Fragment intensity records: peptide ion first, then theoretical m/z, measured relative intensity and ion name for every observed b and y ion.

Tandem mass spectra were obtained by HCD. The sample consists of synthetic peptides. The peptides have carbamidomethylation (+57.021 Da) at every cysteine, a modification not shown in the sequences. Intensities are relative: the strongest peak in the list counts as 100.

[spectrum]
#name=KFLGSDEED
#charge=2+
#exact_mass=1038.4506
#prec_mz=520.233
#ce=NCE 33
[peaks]
• 134.045 → 100 "y1"
• 777.378 → 39 "b7"
• 389.255 → 30 "b3"
• 648.335 → 25 "b6"
• 906.420 → 19 "b8"
• 263.087 → 11 "y2"
• 276.171 → 10 "b2"
• 533.308 → 9 "b5"
• 446.276 → 6 "b4"
• 764.294 → 2 "y7"
• 389.193 → 1 "b7++"
• 392.130 → 1 "y3"

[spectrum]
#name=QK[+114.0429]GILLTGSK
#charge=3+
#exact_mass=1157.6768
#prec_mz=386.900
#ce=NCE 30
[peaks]
• 392.214 → 100 "y4"
• 505.298 → 50 "y5"
• 291.166 → 41 "y3"
• 234.145 → 26 "y2"
• 147.113 → 24 "y1"
• 541.309 → 15 "b4"
• 618.382 → 13 "y6"
• 654.393 → 13 "b5"
• 371.204 → 6 "b2"
• 428.225 → 5 "b3"
• 196.611 → 4 "y4++"
• 767.477 → 3 "b6"

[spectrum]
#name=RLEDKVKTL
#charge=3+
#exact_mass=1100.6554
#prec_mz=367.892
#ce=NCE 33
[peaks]
• 514.262 → 100 "b4"
• 399.235 → 59 "b3"
• 642.357 → 47 "b5"
• 270.192 → 44 "b2"
• 132.102 → 27 "y1"
• 741.425 → 22 "b6"
• 361.245 → 17 "y3"
• 435.264 → 17 "b7++"
• 233.150 → 14 "y2"
• 460.313 → 10 "y4"
• 485.788 → 6 "b8++"
• 352.221 → 3 "y6++"
• 294.708 → 2 "y5++"
• 588.408 → 2 "y5"

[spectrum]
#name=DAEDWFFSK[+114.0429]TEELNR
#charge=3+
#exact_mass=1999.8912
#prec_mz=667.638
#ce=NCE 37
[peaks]
• 761.379 → 100 "y6"
• 1090.549 → 64 "y8"
• 187.071 → 58 "b2"
• 531.289 → 44 "y4"
• 660.331 → 40 "y5"
• 175.119 → 37 "y1"
• 1237.617 → 30 "y9"
• 402.246 → 24 "y3"
• 316.114 → 19 "b3"
• 289.162 → 18 "y2"
• 1003.517 → 17 "y7"
• 431.141 → 16 "b4"
• 1384.686 → 11 "y10"
• 545.778 → 10 "y8++"

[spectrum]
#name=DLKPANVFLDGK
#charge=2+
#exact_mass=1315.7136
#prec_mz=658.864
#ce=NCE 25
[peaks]
• 960.515 → 100 "y9"
• 544.809 → 51 "y10++"
• 601.351 → 28 "y11++"
• 204.134 → 19 "y2"
• 357.213 → 8 "b3"
• 480.761 → 8 "y9++"
• 319.161 → 7 "y3"
• 1113.594 → 6 "b10"
• 229.118 → 5 "b2"
• 579.314 → 5 "y5"
• 432.245 → 4 "y4"
• 1088.610 → 3 "y10"
• 147.113 → 2 "y1"
• 454.266 → 2 "b4"
• 678.382 → 2 "y6"
• 738.414 → 2 "b7"
• 792.425 → 2 "y7"
• 863.462 → 2 "y8"
• 885.483 → 2 "b8"
• 998.567 → 2 "b9"

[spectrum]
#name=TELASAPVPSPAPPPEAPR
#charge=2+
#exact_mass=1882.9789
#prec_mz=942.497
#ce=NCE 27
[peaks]
• 1115.584 → 100 "y11"
• 1311.706 → 99 "y13"
• 763.410 → 37 "y7"
• 558.296 → 24 "y11++"
• 656.356 → 23 "y13++"
• 573.288 → 20 "b6"
• 931.500 → 16 "y9"
• 691.875 → 12 "y14++"
• 769.409 → 10 "b8"
• 344.182 → 9 "b3"
• 1121.584 → 9 "b12"
• 415.219 → 8 "b4"
• 1382.743 → 7 "y14"
• 272.172 → 6 "y2"
• 502.251 → 6 "b5"
• 1469.775 → 6 "y15"
• 231.098 → 5 "b2"
• 666.357 → 5 "y6"
• 343.209 → 4 "y3"
• 735.391 → 4 "y15++"
• 569.304 → 3 "y5"
• 670.341 → 3 "b7"
• 770.910 → 3 "y16++"
• 827.452 → 3 "y17++"
• 953.494 → 3 "b10"
• 1018.532 → 3 "y10"
• 1214.653 → 3 "y12"
• 1218.636 → 2 "b13"
• 1540.812 → 2 "y16"

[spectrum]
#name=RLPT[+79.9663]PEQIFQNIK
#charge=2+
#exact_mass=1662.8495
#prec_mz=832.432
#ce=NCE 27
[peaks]
• 1116.605 → 100 "y9"
• 270.192 → 41 "b2"
• 548.259 → 21 "b4"
• 759.379 → 19 "b12++"
• 1394.672 → 19 "y11"
• 1162.566 → 13 "b9"
• 374.240 → 11 "y3"
• 1290.624 → 11 "b10"
• 649.367 → 10 "y5"
• 1015.497 → 10 "b8"
• 147.113 → 9 "y1"
• 890.509 → 9 "y7"
• 260.197 → 8 "y2"
• 774.355 → 8 "b6"
• 502.298 → 7 "y4"
• 702.837 → 7 "b11++"
• 902.413 → 7 "b7"
• 1404.667 → 6 "b11"

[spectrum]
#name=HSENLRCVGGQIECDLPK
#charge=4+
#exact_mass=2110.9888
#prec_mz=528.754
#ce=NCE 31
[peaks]
• 619.788 → 100 "b11++"
• 244.166 → 61 "y2"
• 761.350 → 52 "y6"
• 555.759 → 51 "b10++"
• 632.307 → 42 "y5"
• 527.248 → 30 "b9++"
• 498.738 → 22 "b8++"
• 874.434 → 17 "y7"
• 225.098 → 12 "b2"
• 147.113 → 11 "y1"
• 449.203 → 10 "b7++"
• 676.330 → 10 "b12++"
• 357.250 → 8 "y3"
• 472.277 → 8 "y4"
• 740.852 → 5 "b13++"
• 316.657 → 4 "y5++"
• 468.184 → 4 "b4"
• 354.141 → 3 "b3"
• 369.188 → 3 "b6++"
• 437.721 → 3 "y7++"
• 1110.511 → 3 "b10"
• 351.835 → 1 "b9+++"
• 878.380 → 1 "b15++"

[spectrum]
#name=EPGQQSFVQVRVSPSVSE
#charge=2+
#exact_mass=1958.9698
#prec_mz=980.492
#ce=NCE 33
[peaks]
• 1420.743 → 100 "y13"
• 1087.574 → 87 "y10"
• 1186.643 → 76 "y11"
• 1333.711 → 64 "y12"
• 860.447 → 57 "y8"
• 518.246 → 42 "y5"
• 959.516 → 41 "y9"
• 235.092 → 40 "y2"
• 1548.802 → 38 "y14"
• 148.060 → 13 "y1"
• 1733.882 → 12 "y16"
• 605.278 → 10 "y6"
• 334.161 → 8 "y3"
• 412.183 → 8 "b4"
• 540.241 → 5 "b5"
• 915.971 → 5 "y17++"
• 1442.739 → 5 "b13"
• 227.103 → 4 "b2"
• 1256.638 → 4 "b11"
• 627.273 → 3 "b6"
• 774.342 → 3 "b7"
• 1355.707 → 3 "b12"
• 421.193 → 2 "y4"
• 1676.860 → 2 "y15"

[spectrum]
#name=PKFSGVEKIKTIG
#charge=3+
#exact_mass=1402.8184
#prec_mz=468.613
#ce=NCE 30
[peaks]
• 589.843 → 100 "y11++"
• 653.890 → 79 "y12++"
• 616.345 → 64 "b6"
• 226.155 → 54 "b2"
• 516.308 → 38 "y10++"
• 493.787 → 35 "b9++"
• 418.266 → 33 "y4"
• 531.350 → 33 "y5"
• 189.123 → 32 "y2"
• 460.255 → 27 "b4"
• 608.358 → 25 "b11++"
• 659.445 → 23 "y6"
• 788.488 → 21 "y7"
• 517.277 → 19 "b5"
• 557.835 → 19 "b10++"
• 745.388 → 19 "b7"
• 472.792 → 15 "y9++"
• 290.171 → 13 "y3"
• 330.226 → 13 "y6++"
• 1031.609 → 12 "y10"
• 437.245 → 9 "b8++"
• 394.747 → 8 "y7++"
• 444.282 → 8 "y8++"
• 944.578 → 8 "y9"
• 873.483 → 6 "b8"
• 986.567 → 5 "b9"
• 308.676 → 4 "b6++"

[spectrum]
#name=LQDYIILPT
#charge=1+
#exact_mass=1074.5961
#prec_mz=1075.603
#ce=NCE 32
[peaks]
• 633.324 → 100 "b5"
• 520.240 → 95 "b4"
• 357.177 → 77 "b3"
• 746.408 → 46 "b6"
• 242.150 → 41 "b2"
• 217.118 → 36 "y2"
• 330.202 → 8 "y3"
• 859.492 → 6 "b7"

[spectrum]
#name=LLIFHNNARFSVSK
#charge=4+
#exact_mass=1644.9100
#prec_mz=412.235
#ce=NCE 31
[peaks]
• 580.302 → 100 "y10++"
• 653.836 → 71 "y11++"
• 387.204 → 42 "y10+++"
• 436.227 → 38 "y11+++"
• 511.773 → 35 "y9++"
• 227.175 → 24 "b2"
• 1022.538 → 23 "y9"
• 234.145 → 22 "y2"
• 147.113 → 18 "y1"
• 473.921 → 18 "y12+++"
• 511.616 → 7 "y13+++"
• 908.495 → 7 "y8"
• 710.378 → 6 "y12++"
• 454.751 → 5 "y8++"
• 567.314 → 3 "y5"
• 333.213 → 2 "y3"
• 420.245 → 2 "y4"
• 794.452 → 2 "y7"
• 397.730 → 1 "y7++"